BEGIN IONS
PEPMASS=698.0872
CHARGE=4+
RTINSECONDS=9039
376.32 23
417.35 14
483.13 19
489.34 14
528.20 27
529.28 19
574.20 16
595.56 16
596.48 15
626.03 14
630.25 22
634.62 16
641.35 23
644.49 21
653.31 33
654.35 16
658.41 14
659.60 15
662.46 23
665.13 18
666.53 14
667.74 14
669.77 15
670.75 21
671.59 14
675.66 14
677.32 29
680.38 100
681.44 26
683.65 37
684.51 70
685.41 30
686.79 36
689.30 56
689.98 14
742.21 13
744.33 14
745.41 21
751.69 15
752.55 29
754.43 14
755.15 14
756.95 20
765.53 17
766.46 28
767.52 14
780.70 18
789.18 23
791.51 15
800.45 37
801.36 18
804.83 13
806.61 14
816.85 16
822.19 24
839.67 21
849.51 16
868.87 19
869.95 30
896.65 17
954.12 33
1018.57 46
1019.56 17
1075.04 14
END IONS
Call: (tmt)-N(deam)GEFELMHVDEFIDELLHSER, probability 0.30
Observed mass: 2788.320 Da
Marked peaks: 528.20 (y(4)), 641.35 (y(5)), 644.49 (b(9)^2), 754.43 (y(6)), 766.46 (b(11)^2), 800.45 (b(18)^3), 869.95 (y(14)^2), 896.65 (b(13)^2), 954.12 (b(14)^2), 1018.57 (b(15)^2), 1075.04 (b(16)^2)

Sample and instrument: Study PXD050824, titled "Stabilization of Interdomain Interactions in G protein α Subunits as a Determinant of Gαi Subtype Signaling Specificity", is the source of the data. The sample was obtained from Homo sapiens. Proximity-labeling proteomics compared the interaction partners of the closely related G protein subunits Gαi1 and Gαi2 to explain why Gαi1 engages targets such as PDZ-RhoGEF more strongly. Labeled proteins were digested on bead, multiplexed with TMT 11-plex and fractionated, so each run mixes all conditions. The proteins had been digested by trypsin. Fragment spectra were generated by CID and measured on Orbitrap Fusion. Low-resolution MS/MS; allow 0.5 m/z on fragment masses.